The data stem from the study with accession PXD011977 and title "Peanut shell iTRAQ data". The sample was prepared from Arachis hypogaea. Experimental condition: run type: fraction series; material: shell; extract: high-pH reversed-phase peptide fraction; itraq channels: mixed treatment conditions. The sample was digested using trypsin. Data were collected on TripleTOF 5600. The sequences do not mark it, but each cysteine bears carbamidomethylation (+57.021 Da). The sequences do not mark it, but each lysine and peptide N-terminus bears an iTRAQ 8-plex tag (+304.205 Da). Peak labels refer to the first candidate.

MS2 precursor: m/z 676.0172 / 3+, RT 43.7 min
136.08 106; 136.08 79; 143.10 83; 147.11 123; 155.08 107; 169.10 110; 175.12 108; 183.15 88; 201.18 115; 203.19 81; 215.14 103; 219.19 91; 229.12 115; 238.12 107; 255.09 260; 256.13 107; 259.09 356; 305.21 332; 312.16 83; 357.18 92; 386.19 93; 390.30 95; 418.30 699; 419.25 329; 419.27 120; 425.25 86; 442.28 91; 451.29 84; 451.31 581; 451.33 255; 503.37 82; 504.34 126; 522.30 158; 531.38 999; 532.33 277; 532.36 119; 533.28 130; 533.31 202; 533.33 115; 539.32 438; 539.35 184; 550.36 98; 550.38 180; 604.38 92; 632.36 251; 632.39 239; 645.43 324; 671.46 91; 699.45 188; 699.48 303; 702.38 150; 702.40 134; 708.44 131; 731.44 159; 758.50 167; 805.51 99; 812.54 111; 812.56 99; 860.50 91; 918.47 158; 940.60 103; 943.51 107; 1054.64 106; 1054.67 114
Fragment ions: 175.12 is y(1)+ +R, 442.28 is y(4)+ +PLG, 539.32 is y(5)+ +P, 702.40 is y(6)+ +Y, 918.47 is y(8)+ +SE, 533.31 is b(2)+ +PM, 731.44 is b(4)+ +VV, 860.50 is b(5)+ +E, 425.25 is y(4)-NH3+, 522.30 is y(5)-NH3+, 943.51 is b(6)-H2O+, 604.38 is a(3)+, 136.08 is imm(Y), 305.21 is cleaved tag
Ranked matches:
- PMVVETFSEYPPLGR	almost certain
PTMs: only the fixed ones | Formula: C86[13C]7H144N21[15N]O26S | Monoisotopic mass: 2025.0548 Da | Precursor mass error: -12.3 ppm | Share of listed intensity explained: 20% | Bond coverage: 8 of 14 | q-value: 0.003